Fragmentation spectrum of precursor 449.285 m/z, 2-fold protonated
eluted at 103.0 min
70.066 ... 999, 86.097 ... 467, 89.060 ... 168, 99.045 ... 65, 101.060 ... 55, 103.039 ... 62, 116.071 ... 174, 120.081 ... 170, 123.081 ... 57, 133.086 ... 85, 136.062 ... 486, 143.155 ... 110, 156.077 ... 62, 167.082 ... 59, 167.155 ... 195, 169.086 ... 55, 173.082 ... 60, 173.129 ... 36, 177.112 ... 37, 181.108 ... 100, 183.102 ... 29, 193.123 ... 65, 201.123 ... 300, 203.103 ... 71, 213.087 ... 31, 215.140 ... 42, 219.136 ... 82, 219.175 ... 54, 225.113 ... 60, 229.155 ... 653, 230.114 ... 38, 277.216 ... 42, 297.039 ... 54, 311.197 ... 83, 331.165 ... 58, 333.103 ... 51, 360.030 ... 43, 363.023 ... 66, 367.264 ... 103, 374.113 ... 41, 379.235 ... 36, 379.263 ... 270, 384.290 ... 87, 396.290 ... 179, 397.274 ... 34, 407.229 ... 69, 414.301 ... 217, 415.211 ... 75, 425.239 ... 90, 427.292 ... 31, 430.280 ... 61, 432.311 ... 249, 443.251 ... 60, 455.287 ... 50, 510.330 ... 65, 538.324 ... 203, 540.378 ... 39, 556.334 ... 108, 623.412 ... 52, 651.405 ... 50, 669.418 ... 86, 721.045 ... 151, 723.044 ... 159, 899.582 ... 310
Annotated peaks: 229.16 y2+ +PL; 443.25 b4+; 556.33 b5+ +I; 669.42 b6+ +I; 425.24 b4-H2O+; 538.32 b5-H2O+; 651.41 b6-H2O+; 70.07 immonium P; 86.10 immonium L/I
Ranking: {"ILSEIIPL": "45%"}
Precursor neutral mass: 896.555 Da

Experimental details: Digestion was done with trypsin. Mass spectrometer: Q Exactive.